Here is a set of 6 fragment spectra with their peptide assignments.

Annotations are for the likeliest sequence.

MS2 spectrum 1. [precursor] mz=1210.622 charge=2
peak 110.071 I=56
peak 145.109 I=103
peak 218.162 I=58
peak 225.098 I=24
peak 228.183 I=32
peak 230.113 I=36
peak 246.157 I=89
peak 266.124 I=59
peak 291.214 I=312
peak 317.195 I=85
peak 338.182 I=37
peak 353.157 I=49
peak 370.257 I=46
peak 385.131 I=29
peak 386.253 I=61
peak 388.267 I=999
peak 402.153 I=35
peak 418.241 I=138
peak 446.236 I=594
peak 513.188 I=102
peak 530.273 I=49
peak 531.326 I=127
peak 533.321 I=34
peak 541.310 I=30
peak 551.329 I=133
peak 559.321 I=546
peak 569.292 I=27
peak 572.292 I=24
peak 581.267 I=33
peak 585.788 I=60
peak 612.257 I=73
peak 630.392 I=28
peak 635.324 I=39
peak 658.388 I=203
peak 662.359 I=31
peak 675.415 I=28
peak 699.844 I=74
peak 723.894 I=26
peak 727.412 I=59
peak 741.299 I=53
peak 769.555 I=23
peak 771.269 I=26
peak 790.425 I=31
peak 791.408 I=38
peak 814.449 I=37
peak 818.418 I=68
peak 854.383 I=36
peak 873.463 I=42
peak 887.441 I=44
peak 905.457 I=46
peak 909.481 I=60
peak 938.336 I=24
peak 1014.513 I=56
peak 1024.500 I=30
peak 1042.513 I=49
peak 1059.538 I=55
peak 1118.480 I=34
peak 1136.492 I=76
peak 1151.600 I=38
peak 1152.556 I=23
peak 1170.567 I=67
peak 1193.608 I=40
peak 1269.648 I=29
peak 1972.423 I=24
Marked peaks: 110.07 [H immonium] | 145.11 [tag ion] | 218.16 [a1] | 225.10 [SH internal] | 230.11 [TQ internal] | 246.16 [b1] | 266.12 [HQ internal] | 291.21 [y1] | 317.20 [b2] | 353.16 [SHQ internal] | 370.26 [y2-H2O] | 385.13 [C(cam)SH internal] | 388.27 [y2] | 418.24 [a3] | 446.24 [b3] | 513.19 [C(cam)SHQ internal] | 531.33 [a4] | 533.32 [y3-H2O] | 541.31 [b4-H2O] | 551.33 [y3] | 559.32 [b4] | 585.79 [b9++] | 630.39 [a5] | 635.32 [b10++] | 658.39 [b5] | 662.36 [y4-H2O] | 699.84 [b11++] | 790.43 [y5-H2O] | 791.41 [y5-NH3] | 818.42 [b6] | 887.44 [b7-H2O] | 905.46 [b7] | 909.48 [y6] | 1014.51 [a8] | 1024.50 [b8-H2O] | 1042.51 [b8] | 1151.60 [y8] | 1152.56 [b9-H2O] | 1170.57 [b9] | 1269.65 [b10]
Sequences that fit:
1. (itraq4)-TAELVC(cam)SHQVELTQEYPK(itraq4) | 99%
Protein: Glycerol kinase 2 (Gk2, Q9WU65) | Observed mass: 2419.229 Da

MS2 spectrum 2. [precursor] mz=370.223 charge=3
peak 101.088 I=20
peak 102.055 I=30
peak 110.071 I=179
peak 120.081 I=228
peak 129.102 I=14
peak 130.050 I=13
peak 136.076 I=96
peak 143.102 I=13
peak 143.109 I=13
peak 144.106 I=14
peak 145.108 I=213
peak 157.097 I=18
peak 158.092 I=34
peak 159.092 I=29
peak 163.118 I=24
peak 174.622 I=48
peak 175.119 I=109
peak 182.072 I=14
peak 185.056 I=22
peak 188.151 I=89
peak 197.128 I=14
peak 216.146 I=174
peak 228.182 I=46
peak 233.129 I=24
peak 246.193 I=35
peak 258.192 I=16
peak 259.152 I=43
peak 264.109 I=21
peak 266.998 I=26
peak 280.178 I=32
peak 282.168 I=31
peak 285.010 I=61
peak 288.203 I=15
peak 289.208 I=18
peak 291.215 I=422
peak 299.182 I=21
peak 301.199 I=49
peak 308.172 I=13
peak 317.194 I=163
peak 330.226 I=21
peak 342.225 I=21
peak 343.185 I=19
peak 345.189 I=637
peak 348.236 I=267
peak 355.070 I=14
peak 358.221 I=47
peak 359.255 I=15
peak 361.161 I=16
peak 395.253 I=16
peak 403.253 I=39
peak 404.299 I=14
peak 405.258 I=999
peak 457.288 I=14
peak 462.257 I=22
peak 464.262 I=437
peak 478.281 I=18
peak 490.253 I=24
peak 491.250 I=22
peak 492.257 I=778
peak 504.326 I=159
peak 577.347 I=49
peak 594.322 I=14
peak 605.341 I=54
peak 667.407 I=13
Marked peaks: 102.06 [E immonium] | 120.08 [F immonium] | 129.10 [VG-CO internal] | 145.11 [tag ion] | 157.10 [VG internal] | 174.62 [y2++] | 188.15 [a1] | 216.15 [b1] | 291.22 [y1] | 317.19 [a2] | 330.23 [y2-H2O] | 345.19 [b2] | 348.24 [y2] | 405.26 [y3] | 464.26 [a3] | 492.26 [b3] | 504.33 [y4] | 577.35 [a4] | 605.34 [b4]
Sequences that fit:
1. (itraq4)-AEFIVGGK(itraq4) | 99%
Protein: Casein kinase I isoform alpha (Csnk1a1, Q8BK63) | Observed mass: 1107.647 Da

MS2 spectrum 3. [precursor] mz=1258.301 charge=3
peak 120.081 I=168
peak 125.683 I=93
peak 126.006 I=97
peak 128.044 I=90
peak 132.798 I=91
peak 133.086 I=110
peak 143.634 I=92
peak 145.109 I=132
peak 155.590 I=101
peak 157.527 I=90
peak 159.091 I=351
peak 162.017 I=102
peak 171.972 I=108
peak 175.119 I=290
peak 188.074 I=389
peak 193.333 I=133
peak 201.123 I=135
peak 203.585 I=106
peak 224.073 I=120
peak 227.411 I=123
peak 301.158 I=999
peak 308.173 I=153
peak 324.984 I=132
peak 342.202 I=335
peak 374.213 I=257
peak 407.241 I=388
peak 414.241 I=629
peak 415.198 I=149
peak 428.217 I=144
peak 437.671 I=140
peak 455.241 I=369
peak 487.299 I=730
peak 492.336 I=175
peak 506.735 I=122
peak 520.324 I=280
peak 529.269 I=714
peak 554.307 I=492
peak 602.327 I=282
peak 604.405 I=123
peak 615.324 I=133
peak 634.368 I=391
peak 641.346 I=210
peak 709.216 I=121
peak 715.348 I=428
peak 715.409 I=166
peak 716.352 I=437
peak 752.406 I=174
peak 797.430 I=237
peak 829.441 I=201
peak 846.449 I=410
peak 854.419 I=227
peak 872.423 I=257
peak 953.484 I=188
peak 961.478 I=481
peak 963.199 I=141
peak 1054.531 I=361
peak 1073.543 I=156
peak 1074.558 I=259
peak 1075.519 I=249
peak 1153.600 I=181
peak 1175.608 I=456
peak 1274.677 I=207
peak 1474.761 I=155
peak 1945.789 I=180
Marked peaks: 120.08 [F immonium] | 145.11 [tag ion] | 175.12 [y1] | 201.12 [VT internal] | 308.17 [b1] | 342.20 [LDL internal] | 374.21 [y4] | 455.24 [b2] | 487.30 [y5] | 529.27 [y10-NH3++] | 554.31 [b3] | 602.33 [y6] | 641.35 [b4] | 715.41 [y7] | 846.45 [y8] | 854.42 [b7-H2O] | 872.42 [b7] | 953.48 [b8-H2O] | 961.48 [y9] | 1054.53 [b9-H2O] | 1074.56 [y10] | 1153.60 [b10-H2O] | 1175.61 [y11] | 1274.68 [y12] | 1474.76 [y14]
Sequences that fit:
1. (itraq4)-YFVSSGSVTVNADSSVQLLAEEAVTLDMLDLGAAR | 90%
Protein: ATP synthase F(1) complex subunit delta, mitochondrial (Atp5f1d, Q9D3D9) | Observed mass: 3771.881 Da

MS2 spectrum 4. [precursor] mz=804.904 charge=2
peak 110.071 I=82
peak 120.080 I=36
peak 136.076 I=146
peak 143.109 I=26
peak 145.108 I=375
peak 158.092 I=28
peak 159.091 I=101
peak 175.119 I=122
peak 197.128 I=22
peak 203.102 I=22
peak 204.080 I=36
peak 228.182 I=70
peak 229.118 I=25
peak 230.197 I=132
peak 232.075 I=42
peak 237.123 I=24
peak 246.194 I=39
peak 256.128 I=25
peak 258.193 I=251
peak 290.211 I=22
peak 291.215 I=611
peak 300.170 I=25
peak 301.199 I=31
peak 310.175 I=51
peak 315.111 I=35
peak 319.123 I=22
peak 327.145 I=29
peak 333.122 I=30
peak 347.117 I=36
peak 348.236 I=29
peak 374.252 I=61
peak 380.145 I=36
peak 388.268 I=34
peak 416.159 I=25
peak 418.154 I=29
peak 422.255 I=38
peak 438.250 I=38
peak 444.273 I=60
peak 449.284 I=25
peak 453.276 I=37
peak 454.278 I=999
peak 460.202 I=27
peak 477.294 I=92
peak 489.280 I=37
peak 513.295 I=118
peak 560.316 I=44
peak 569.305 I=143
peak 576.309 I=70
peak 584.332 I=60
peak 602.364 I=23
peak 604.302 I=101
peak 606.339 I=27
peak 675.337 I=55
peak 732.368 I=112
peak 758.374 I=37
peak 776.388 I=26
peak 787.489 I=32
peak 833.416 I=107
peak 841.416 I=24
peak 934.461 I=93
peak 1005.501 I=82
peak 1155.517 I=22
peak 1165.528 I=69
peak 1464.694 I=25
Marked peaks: 136.08 [Y immonium] | 145.11 [tag ion] | 159.09 [W immonium] | 203.10 [TT internal] | 204.08 [C(cam)A-CO internal] | 230.20 [a1] | 232.08 [C(cam)A internal] | 258.19 [b1] | 291.22 [y1] | 315.11 [C(cam)AT-H2O internal] | 319.12 [WC(cam)-CO internal] | 333.12 [C(cam)AT internal] | 347.12 [WC(cam) internal] | 380.15 [TYD internal] | 418.15 [WC(cam)A internal] | 444.27 [b2] | 454.28 [y2] | 569.31 [y3] | 576.31 [a3] | 604.30 [b3] | 675.34 [b4] | 732.37 [y4] | 758.37 [b5-H2O] | 776.39 [b5] | 833.42 [y5] | 934.46 [y6] | 1005.50 [y7] | 1155.52 [b8] | 1165.53 [y8]
Sequences that fit:
1. (itraq4)-LWC(cam)ATTYDYK(itraq4) | 99%
Protein: Protein sel-1 homolog 1 (Sel1l, Q9Z2G6) | Observed mass: 1607.793 Da

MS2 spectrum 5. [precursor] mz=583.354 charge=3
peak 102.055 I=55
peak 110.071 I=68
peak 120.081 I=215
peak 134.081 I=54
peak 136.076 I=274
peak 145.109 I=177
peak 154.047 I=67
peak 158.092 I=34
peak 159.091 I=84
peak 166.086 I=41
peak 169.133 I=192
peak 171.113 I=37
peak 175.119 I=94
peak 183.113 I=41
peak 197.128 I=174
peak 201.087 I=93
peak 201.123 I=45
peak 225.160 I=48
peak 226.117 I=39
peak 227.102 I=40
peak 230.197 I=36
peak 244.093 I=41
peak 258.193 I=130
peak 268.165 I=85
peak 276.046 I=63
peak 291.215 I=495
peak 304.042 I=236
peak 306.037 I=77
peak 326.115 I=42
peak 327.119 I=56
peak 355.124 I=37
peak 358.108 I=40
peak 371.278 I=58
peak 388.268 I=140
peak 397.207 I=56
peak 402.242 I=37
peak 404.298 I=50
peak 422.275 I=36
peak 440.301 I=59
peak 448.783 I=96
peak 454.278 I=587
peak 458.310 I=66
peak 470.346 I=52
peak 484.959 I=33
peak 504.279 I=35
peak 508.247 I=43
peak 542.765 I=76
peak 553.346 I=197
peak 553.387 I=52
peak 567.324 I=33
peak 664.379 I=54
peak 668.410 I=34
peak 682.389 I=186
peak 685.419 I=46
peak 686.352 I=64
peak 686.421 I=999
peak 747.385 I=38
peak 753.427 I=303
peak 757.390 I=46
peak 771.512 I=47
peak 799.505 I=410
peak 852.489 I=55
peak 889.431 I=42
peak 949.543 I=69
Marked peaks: 102.06 [E immonium] | 136.08 [Y immonium] | 145.11 [tag ion] | 169.13 [PV-CO internal] | 171.11 [VA internal] | 183.11 [IS-H2O internal] | 197.13 [PV internal] | 201.09 [AE internal] | 201.12 [IS internal] | 230.20 [a1] | 258.19 [b1] | 268.17 [PVA internal] | 291.22 [y1] | 371.28 [b2] | 397.21 [PVAE internal] | 440.30 [b3-H2O] | 454.28 [y2] | 458.31 [b3] | 553.35 [y3] | 553.39 [b4-H2O] | 664.38 [y4-H2O] | 668.41 [b5-H2O] | 682.39 [y4] | 686.42 [b5] | 753.43 [y5] | 771.51 [a6] | 799.51 [b6] | 852.49 [y6] | 949.54 [y7]
Sequences that fit:
1. (itraq4)-IISLDLPVAEVYK(itraq4) | 99%
Protein: E3 ubiquitin-protein ligase UBR4 (Ubr4, A2AN08) | Observed mass: 1747.040 Da

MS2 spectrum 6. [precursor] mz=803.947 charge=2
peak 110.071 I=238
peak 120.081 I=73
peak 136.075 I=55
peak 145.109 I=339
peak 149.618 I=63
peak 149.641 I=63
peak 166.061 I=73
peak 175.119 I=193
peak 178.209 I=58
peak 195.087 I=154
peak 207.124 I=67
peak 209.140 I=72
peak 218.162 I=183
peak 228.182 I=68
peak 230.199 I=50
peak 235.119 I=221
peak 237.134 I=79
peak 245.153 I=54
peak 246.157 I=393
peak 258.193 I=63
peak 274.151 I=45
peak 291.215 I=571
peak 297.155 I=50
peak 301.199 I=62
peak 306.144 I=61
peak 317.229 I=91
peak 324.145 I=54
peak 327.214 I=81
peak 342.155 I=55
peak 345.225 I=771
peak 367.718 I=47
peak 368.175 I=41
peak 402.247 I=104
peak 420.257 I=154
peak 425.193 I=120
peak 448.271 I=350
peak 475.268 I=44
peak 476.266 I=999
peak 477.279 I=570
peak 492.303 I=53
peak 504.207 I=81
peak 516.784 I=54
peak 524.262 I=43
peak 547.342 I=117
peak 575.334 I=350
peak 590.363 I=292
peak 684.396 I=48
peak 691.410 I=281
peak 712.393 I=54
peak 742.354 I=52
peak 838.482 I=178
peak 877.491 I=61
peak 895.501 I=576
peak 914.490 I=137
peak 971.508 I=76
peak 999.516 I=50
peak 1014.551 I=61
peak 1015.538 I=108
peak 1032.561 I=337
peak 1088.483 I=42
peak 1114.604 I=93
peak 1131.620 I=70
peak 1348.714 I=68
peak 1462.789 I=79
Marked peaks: 110.07 [H immonium] | 120.08 [F immonium] | 145.11 [tag ion] | 195.09 [HG internal] | 209.14 [VH-CO internal] | 218.16 [a1] | 237.13 [VH internal] | 246.16 [b1] | 291.22 [y1] | 306.14 [GFT internal] | 317.23 [a2] | 327.21 [b2-H2O] | 342.16 [HGF internal] | 345.23 [b2] | 368.18 [MVH internal] | 402.25 [y2-H2O] | 420.26 [y2] | 425.19 [MVHG internal] | 448.27 [a3] | 476.27 [b3] | 477.28 [y3] | 516.78 [y8++] | 547.34 [a4] | 575.33 [b4] | 590.36 [y4] | 684.40 [a5] | 691.41 [y5] | 712.39 [b5] | 838.48 [y6] | 877.49 [y7-H2O] | 895.50 [y7] | 999.52 [b8-H2O] | 1014.55 [y8-H2O] | 1015.54 [y8-NH3] | 1032.56 [y8] | 1114.60 [y9-NH3] | 1131.62 [y9]
Sequences that fit:
1. (itraq4)-TVMVHGFTLGEK(itraq4) | 99%
Protein: Isoleucine--tRNA ligase, mitochondrial (Iars2, Q8BIJ6) | Observed mass: 1605.879 Da

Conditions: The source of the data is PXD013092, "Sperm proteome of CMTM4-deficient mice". The sample was prepared from Mus musculus. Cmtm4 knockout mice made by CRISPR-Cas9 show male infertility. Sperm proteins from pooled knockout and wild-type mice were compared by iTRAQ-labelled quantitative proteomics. Sample conditions: material: sperm; itraq mix: Cmtm4 knockout and wild type. The sample was digested using trypsin. The experiment used Q Exactive as its mass spectrometer.